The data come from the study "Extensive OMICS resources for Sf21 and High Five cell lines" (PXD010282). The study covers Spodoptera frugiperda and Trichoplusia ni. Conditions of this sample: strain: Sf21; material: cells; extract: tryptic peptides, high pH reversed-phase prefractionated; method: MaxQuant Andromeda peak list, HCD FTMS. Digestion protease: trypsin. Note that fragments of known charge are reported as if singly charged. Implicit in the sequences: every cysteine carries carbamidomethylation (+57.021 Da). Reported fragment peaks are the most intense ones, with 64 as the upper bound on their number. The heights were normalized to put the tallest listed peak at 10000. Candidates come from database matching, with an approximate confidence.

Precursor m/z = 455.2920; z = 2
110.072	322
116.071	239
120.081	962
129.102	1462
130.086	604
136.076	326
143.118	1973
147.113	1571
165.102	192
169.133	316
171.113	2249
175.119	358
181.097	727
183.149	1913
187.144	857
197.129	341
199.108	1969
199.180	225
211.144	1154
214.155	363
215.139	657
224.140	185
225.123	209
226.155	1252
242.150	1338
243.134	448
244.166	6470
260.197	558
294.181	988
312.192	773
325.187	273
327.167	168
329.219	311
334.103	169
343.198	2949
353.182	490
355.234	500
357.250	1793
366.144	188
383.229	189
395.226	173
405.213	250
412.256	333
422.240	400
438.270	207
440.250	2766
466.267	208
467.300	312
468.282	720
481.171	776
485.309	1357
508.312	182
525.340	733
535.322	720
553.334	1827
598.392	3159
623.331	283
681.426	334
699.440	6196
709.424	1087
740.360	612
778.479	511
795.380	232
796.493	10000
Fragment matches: y1 +K 147.113; y2 +P 244.166; y3 +L 357.250; y4 +Q 485.309; y5 +I 598.392; y6 +T 699.440; y7 +P 796.493; b2 +LP 211.144; b3 +T 312.192; b5 +IQ 553.334; y1-H2O 129.102; y1-NH3 130.086; y2-H2O 226.155; y4-H2O 467.300; y4-NH3 468.282; y6-H2O 681.426; y7-H2O 778.479; b3-H2O 294.181; b5-H2O 535.322; a2 183.149; a5 525.340; internal PT-CO 171.113; internal PT-H2O 181.097; internal TI-CO 187.144; internal TI-H2O 197.129; internal PT 199.108; internal IQ-CO 214.155; internal TI 215.139; internal IQ 242.150; internal TIQ-H2O 325.187; internal TIQ 343.198; internal IQL 355.234; internal PTIQ 440.250
Sequence: LPTIQLPK (high, 99%)
Intensity explained: 82% | Cleavages seen: 7 of 7 | Neutral mass: 908.569 Da | Order not fixed by the main ion series: none